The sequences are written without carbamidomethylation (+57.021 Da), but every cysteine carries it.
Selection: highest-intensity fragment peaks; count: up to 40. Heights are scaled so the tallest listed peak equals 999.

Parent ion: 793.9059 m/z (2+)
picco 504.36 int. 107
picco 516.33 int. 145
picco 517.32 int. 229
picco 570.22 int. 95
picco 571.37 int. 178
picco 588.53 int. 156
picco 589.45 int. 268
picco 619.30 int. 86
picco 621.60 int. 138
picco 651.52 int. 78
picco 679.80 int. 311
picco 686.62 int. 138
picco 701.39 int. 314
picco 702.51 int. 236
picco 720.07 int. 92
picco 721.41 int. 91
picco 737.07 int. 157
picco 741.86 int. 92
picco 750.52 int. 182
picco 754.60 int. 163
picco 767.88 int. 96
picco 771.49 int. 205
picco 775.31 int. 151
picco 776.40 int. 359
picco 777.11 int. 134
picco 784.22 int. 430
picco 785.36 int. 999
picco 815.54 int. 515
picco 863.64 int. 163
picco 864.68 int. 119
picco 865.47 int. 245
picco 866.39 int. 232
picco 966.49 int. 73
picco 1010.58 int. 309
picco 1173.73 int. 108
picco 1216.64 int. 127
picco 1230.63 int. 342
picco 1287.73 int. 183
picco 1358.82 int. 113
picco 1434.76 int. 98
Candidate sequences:
* NNGAGYFLEHLAFK[Label:13C(6)] (99%)
Modifications: a heavy SILAC label on K14
Monoisotopic mass: 1585.7985 Da
Precursor error: -0.8 ppm
Explained intensity: 41%
Cleavages seen: 12 of 13
Protein: Cytochrome b-c1 complex subunit 1, mitochondrial (Uqcrc1, Q9CZ13)
Taxon: Mus musculus
Peaks accounted for: 621.60 = y5 | 651.52 = y11^2 | 679.80 = y12^2 | 737.07 = y13^2 | 750.52 = y6 | 785.36 = precursor-18^2 | 863.64 = y7 | 966.49 = b9 | 1010.58 = y8 | 1173.73 = y9 | 1216.64 = b11 | 1230.63 = y10 | 1287.73 = b12 | 1358.82 = y12 | 1434.76 = b13

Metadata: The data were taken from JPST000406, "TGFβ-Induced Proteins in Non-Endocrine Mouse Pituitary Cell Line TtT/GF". The biological material was derived from Mus musculus. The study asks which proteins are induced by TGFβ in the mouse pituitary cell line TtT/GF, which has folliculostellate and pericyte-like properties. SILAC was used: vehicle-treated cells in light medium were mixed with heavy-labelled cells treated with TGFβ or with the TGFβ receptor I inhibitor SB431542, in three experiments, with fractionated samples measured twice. Experimental condition: strain: TtT/GF; material: cultured cells; silac mix: vehicle (light) and SB431542 TGFβ receptor I inhibitor (heavy); fraction: fraction 24. The proteins had been digested by trypsin. Data acquired on LTQ Orbitrap. The fragment scans are low resolution (about ±0.5 m/z).